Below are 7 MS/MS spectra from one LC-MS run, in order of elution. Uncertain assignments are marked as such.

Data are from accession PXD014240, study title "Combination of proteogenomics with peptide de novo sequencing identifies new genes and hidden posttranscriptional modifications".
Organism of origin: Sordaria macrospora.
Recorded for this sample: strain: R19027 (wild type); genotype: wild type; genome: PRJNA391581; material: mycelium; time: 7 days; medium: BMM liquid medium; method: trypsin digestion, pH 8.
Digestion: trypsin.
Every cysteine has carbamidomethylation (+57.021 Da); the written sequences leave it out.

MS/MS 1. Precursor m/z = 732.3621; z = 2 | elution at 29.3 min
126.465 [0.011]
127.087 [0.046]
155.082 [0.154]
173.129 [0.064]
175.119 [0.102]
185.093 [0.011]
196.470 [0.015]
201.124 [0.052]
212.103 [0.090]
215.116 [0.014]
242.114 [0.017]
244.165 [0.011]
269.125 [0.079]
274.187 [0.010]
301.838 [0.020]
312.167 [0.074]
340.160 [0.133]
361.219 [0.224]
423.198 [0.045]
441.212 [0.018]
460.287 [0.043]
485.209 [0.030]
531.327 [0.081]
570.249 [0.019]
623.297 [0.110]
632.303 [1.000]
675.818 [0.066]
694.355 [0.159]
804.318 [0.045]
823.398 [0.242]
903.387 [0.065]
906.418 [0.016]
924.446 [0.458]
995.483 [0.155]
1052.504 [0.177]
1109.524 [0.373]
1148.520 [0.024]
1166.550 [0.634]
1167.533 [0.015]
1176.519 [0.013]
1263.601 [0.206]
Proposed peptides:
1. LSPGGGATEM(diox)AVSVR [90%]
Mass error: +0.7 ppm | Protein: T-complex protein 1 subunit gamma (SMACR_02519, A0A8S8ZL63)
Peak assignments: 632.303 [y13++], 1166.550 [y12+], 924.446 [y8+], 1109.524 [y11+], 823.398 [y7+], 361.219 [y3+], 1263.601 [y13+], 1052.504 [y10+], 694.355 [y6+], 995.483 [y9+], 155.082 [int. PG], 340.160 [int. PGGGA], 623.297 [y13-H2O++], 175.119 [y1+], 212.103 [int. PGG], 531.327 [y5+], 269.125 [int. PGGG], 675.818 [y14++], 173.129 [a2+], 201.124 [b2+], 127.087 [int. PG-CO], 460.287 [y4+], 441.212 [int. PGGGAT], 242.114 [int. SPG], 185.093 [int. SP], 274.187 [y2+]

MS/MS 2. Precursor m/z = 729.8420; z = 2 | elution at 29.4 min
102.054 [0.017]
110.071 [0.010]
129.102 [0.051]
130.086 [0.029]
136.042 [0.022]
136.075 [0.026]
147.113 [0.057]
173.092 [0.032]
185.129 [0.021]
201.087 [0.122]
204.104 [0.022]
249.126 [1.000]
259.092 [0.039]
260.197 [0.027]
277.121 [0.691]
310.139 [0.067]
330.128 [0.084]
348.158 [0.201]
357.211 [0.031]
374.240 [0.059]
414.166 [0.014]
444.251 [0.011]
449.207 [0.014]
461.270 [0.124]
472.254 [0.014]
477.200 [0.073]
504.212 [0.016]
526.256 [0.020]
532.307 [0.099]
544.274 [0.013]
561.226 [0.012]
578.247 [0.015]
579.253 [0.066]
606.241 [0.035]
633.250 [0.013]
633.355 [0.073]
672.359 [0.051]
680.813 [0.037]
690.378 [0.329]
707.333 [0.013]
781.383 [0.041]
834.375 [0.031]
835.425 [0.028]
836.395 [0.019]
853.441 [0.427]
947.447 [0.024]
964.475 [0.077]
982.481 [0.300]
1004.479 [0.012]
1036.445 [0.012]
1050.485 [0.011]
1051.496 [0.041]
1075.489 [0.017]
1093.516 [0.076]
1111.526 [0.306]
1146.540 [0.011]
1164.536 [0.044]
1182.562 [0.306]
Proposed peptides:
1. M(diox)LAEEYGTASNIK [85%]
Mass error: -0.9 ppm | Protein: eRF1/Pelota-like N-terminal domain-containing protein (SMACR_08845, A0A8S8ZVL2)
Peak assignments: 249.126 [a2+], 277.121 [b2+], 853.441 [y8+], 690.378 [y7+], 1182.562 [y11+], 1111.526 [y10+], 982.481 [y9+], 348.158 [b3+], 461.270 [y4+], 201.087 [int. AE], 532.307 [y5+], 330.128 [int. AEE], 964.475 [y9-H2O+], 1093.516 [y10-H2O+], 633.355 [y6+], 477.200 [b4+], 374.240 [y3+], 147.113 [y1+], 129.102 [y1-H2O+], 259.092 [int. EE], 606.241 [b5+], 173.092 [int. TA], 357.211 [y3-NH3+], 130.086 [y1-NH3+], 835.425 [y8-H2O+], 260.197 [y2+], 136.075 [imm Y], 136.042 [a1+], 185.129 [int. LA], 102.054 [imm E], 578.247 [a5+], 449.207 [a4+]

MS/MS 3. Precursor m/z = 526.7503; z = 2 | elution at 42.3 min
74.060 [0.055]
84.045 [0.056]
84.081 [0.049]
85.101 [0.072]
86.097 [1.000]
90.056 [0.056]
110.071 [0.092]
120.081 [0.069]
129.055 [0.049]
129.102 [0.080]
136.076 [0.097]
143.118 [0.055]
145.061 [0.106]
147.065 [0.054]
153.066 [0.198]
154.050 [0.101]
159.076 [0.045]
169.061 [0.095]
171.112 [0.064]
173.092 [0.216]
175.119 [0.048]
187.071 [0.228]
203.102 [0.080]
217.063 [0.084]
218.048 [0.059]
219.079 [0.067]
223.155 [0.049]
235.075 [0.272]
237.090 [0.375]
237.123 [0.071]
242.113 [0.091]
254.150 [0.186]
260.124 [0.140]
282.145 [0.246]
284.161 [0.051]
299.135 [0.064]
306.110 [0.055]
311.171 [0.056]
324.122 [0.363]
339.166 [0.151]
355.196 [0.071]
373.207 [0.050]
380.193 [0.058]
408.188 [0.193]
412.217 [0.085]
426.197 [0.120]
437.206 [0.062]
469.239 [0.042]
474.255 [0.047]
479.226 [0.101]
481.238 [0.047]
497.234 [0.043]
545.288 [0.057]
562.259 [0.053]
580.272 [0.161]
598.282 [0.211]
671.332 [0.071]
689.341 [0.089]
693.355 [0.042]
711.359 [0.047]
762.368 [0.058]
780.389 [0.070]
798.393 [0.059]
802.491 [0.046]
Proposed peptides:
1. EGLGSATLSM(ox)A [99%]
Mass error: +0.4 ppm | Protein: Malate dehydrogenase (SMACR_07106, A0A8S8ZPP0)
Peak assignments: 86.097 [imm L/I], 237.090 [y2+], 324.122 [y3+], 235.075 [int. SM(ox)], 282.145 [b3-H2O+], 187.071 [b2+], 173.092 [y2-CH4SO+], 598.282 [b7-H2O+], 339.166 [b4-H2O+], 260.124 [y3-CH4SO+], 426.197 [b5-H2O+], 145.061 [int. GS], 169.061 [b2-H2O+], 689.341 [y8-CH4SO+], 217.063 [int. SM(ox)-H2O], 219.079 [y2-H2O+], 171.112 [int. GL], 437.206 [y4+], 798.393 [b9-H2O+], 545.288 [y6-CH4SO+], 84.045 [imm E-H2O], 90.056 [y1+], 306.110 [y3-H2O+], 74.060 [imm T], 143.118 [int. GL-CO], 373.207 [y4-CH4SO+], 711.359 [b8-H2O+], 474.255 [y5-CH4SO+], 159.076 [a2+], 497.234 [b6-H2O+]

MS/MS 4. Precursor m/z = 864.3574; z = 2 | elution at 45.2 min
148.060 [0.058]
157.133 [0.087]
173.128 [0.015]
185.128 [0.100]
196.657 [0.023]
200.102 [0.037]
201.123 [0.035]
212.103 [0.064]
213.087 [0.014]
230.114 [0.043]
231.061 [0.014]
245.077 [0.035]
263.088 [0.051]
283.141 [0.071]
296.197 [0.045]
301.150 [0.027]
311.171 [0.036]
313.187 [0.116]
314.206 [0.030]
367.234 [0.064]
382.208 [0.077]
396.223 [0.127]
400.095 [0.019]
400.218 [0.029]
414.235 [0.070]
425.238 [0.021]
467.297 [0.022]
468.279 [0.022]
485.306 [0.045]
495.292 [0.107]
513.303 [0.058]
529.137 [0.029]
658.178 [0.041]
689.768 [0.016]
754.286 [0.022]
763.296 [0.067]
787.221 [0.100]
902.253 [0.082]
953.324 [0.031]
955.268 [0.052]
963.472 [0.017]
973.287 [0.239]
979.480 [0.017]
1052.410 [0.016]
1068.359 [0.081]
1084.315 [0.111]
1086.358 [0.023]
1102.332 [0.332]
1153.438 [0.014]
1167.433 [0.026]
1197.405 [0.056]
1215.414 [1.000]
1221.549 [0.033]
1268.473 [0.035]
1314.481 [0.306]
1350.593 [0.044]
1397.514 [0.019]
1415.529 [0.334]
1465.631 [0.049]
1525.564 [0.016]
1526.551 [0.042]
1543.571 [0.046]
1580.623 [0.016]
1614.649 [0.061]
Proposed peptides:
1. IAQTVIEADEEEDDE plus a sodium ion in place of a proton (+21.982 Da), site not determined [90%]
Protein: 40S ribosomal protein S19 (SMACR_02105, A0A8S8ZGC6)
Peak assignments: 1215.414 [y10+], 1415.529 [y12+], 1102.332 [y9+], 1314.481 [y11+], 973.287 [y8+], 396.223 [b4-H2O+], 313.187 [b3+], 1084.315 [y9-H2O+], 495.292 [b5-H2O+], 185.128 [b2+], 787.221 [y6+], 157.133 [a2+], 902.253 [y7+], 283.141 [int. AQT-H2O], 414.235 [b4+], 212.103 [int. QT-H2O], 148.060 [y1+], 513.303 [b5+], 1197.405 [y10-H2O+], 955.268 [y8-H2O+], 263.088 [y2+], 1465.631 [b13+], 1543.571 [y13+], 296.197 [int. TVI-H2O], 485.306 [a5+], 1350.593 [b12+], 230.114 [int. QT], 1526.551 [y13-NH3+], 658.178 [y5+], 200.102 [int. AQ], 245.077 [y2-H2O+], 201.123 [int. TV], 314.206 [int. TVI], 529.137 [y4+], 400.218 [int. AQTV], 301.150 [int. AQT], 1397.514 [y12-H2O+], 1525.564 [y13-H2O+], 173.128 [int. TV-CO], 231.061 [int. DD]

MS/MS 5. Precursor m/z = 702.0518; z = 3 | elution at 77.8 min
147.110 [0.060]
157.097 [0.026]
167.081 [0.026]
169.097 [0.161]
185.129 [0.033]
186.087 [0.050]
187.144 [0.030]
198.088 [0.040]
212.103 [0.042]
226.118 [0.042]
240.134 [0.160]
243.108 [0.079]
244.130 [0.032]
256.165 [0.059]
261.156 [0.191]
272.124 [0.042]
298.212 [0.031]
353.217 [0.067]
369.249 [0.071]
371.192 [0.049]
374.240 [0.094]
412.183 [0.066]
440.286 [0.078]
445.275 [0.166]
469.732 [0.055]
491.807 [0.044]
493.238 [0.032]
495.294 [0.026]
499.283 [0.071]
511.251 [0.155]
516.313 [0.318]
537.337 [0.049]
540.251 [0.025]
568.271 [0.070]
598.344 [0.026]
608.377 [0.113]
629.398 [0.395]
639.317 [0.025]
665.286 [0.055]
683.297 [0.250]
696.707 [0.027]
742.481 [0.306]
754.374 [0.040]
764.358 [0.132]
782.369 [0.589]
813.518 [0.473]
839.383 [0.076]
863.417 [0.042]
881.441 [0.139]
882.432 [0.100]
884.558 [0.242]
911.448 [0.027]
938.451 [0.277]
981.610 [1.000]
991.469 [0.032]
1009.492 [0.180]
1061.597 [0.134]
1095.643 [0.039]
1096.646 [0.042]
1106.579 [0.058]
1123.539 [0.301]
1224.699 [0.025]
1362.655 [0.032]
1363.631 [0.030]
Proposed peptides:
1. D(-h2o)GEKVGDVVGANPAAILAALNK [80%]
2. DGE(-h2o)KVGDVVGANPAAILAALNK [10%]
Protein: Thioredoxin domain-containing protein (SMACR_04684, A0A8S8ZNI7)
Peak assignments (top candidate): 981.610 [y10+], 782.369 [b8+], 813.518 [y8+], 629.398 [y6+], 516.313 [y5+], 742.481 [y7+], 1123.539 [b12+], 938.451 [b10+], 683.297 [b7+], 884.558 [y9+], 261.156 [y2+], 1009.492 [b11+], 445.275 [y4+], 169.097 [int. PA], 240.134 [int. PAA], 511.251 [b5+], 881.441 [b9+], 764.358 [b8-H2O+], 374.240 [y3+], 243.108 [int. GAN], 499.283 [y5-NH3+], 369.249 [int. AAIL], 568.271 [b6+], 353.217 [int. PAAI], 412.183 [b4+], 147.110 [y1+], 256.165 [int. VVG], 665.286 [b7-H2O+], 469.732 [b10++], 186.087 [int. AN], 371.192 [int. VGDV], 537.337 [int. PAAILA], 1096.646 [y11+ iso1], 272.124 [int. VGD], 863.417 [b9-H2O+], 212.103 [int. NP], 754.374 [a8+], 1095.643 [y11+], 185.129 [int. AI], 1362.655 [b15+], 244.130 [y2-NH3+], 493.238 [b5-H2O+], 298.212 [int. AIL], 157.097 [int. VG]

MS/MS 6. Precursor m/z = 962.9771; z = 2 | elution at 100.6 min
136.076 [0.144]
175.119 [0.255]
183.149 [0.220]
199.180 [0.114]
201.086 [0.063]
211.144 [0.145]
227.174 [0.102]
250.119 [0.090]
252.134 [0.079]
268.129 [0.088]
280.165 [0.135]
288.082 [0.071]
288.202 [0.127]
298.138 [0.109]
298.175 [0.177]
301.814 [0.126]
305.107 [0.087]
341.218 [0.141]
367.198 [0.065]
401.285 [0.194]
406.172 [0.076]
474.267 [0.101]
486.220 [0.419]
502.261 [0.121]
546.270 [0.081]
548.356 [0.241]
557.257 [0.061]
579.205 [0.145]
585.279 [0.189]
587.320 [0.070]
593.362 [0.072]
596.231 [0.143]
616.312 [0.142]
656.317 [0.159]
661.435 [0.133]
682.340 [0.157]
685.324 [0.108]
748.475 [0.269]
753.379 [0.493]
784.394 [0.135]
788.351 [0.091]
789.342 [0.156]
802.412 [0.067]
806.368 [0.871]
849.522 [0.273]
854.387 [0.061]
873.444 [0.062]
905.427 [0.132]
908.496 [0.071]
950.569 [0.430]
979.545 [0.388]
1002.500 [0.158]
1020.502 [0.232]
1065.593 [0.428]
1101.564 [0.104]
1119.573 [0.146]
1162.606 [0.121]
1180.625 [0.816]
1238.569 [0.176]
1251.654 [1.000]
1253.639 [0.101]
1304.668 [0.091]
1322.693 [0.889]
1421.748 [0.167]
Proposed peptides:
1. VGYNPATVAFVPISGFNGD [90%]
Mass error: +1.5 ppm | Protein: Elongation factor 1-alpha (TEF, Q09069)
Peak assignments: 806.368 [y8+], 1020.502 [b10+], 298.175 [int. PIS], 1002.500 [b10-H2O+], 789.342 [y8-NH3+], 1119.573 [b11+], 579.205 [y6-NH3+], 136.076 [imm Y], 596.231 [y6+], 784.394 [b8-H2O+], 280.165 [int. PIS-H2O], 905.427 [y9+], 502.261 [int. PISGF], 685.324 [b7-H2O+], 1101.564 [b11-H2O+], 788.351 [y8-H2O+], 305.107 [y3+], 406.172 [int. SGFN], 288.082 [y3-NH3+], 587.320 [int. PATVAF], 802.412 [b8+], 873.444 [b9+]

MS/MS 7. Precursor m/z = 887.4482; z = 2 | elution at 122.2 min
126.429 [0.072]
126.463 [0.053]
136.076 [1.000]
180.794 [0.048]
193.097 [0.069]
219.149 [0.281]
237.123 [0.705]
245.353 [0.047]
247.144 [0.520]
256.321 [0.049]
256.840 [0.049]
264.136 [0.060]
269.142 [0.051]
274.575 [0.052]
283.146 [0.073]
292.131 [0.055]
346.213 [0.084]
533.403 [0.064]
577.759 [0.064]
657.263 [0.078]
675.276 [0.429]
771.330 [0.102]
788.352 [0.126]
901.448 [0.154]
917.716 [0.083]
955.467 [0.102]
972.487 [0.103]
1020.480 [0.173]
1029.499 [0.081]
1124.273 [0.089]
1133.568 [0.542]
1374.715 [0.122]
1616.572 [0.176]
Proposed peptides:
1. FVVPSGNFGDILAGYFA [90%]
Mass error: +2.5 ppm | Protein: Threonine synthase (SMACR_08873, A0A8S8ZFR0)
Peak assignments: 136.076 [imm Y], 237.123 [y2+], 1133.568 [b11+], 247.144 [b2+], 219.149 [a2+], 1020.480 [b10+], 1374.715 [b14+], 346.213 [b3+], 292.131 [int. AGY]